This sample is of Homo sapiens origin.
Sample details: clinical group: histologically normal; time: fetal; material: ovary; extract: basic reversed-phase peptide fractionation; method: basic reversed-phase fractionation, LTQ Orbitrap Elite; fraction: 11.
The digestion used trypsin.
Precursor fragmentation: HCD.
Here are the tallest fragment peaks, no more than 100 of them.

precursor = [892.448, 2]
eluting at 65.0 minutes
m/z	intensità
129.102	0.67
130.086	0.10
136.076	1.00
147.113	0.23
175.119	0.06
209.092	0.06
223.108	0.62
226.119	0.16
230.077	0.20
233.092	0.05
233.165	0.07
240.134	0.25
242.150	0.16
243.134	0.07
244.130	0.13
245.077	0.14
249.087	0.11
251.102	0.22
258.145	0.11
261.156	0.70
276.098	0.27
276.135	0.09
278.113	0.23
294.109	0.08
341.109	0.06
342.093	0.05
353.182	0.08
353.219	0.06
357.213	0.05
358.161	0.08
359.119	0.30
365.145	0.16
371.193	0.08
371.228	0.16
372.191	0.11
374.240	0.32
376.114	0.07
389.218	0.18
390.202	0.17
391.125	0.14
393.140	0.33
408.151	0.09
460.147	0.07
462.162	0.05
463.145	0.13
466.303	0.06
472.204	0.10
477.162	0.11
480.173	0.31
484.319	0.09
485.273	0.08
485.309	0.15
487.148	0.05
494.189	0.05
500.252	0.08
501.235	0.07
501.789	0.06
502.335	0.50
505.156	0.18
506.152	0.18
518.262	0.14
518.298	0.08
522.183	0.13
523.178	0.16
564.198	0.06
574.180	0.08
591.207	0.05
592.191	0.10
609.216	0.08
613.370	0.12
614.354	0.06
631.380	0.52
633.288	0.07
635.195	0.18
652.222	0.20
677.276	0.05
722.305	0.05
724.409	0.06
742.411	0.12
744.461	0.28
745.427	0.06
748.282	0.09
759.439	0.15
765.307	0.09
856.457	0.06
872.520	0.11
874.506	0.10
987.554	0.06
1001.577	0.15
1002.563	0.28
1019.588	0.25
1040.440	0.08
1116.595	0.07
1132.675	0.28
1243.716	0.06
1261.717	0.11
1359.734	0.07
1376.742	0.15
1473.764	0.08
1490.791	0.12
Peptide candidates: {"(+43.01)-SYNDELQFLEKINK": "99%"}
PTMs: carbamylation on the N-terminus
Formula: C79H122N20O27
Monoisotopic mass: 1782.8788 Da
Matched intensity: 73%
Cleavages seen: 11 of 13
Protein match: RNA-splicing ligase RtcB homolog (RTCB, Q9Y3I0)
Protein positions: 4-17
Protein's organism: Homo sapiens
Stretches of unproven order: S1-Y2, Q7-F8
Fragment matches: 129.102 [y1-H2O], 130.086 [y1-NH3], 136.076 [Y immonium], 147.113 [y1], 230.077 [internal ND], 240.134 [internal EK-H2O], 242.150 [internal LQ], 243.134 [internal EL], 244.130 [y2-NH3], 245.077 [internal DE], 258.145 [internal EK], 261.156 [y2], 276.098 [b2-H2O], 276.135 [internal QF], 278.113 [internal YN], 294.109 [b2], 341.109 [internal NDE-H2O], 353.182 [internal ELQ-H2O], 353.219 [internal LEK-H2O], 357.213 [y3-NH3], 358.161 [internal DEL], 359.119 [internal NDE], 371.193 [internal ELQ], 371.228 [internal LEK], 372.191 [internal FLE-H2O], 374.240 [y3], 389.218 [internal LQF], 390.202 [internal FLE], 391.125 [b3-NH3], 393.140 [internal YND], 408.151 [b3], 472.204 [internal NDEL], 485.273 [internal EKIN], 485.309 [y4-NH3], 501.789 [y8-NH3++], 502.335 [y4], 506.152 [b4-NH3], 518.262 [internal ELQF], 518.298 [internal FLEK], 522.183 [internal YNDE], 523.178 [b4], 613.370 [y5-H2O], 614.354 [y5-NH3], 631.380 [y5], 635.195 [b5-NH3], 652.222 [b5], 744.461 [y6], 748.282 [b6-NH3], 765.307 [b6], 874.506 [y7-NH3], 1001.577 [y8-H2O], 1002.563 [y8-NH3], 1019.588 [y8], 1040.440 [b8], 1132.675 [y9], 1243.716 [y10-H2O], 1261.717 [y10], 1376.742 [y11], 1473.764 [y12-NH3], 1490.791 [y12]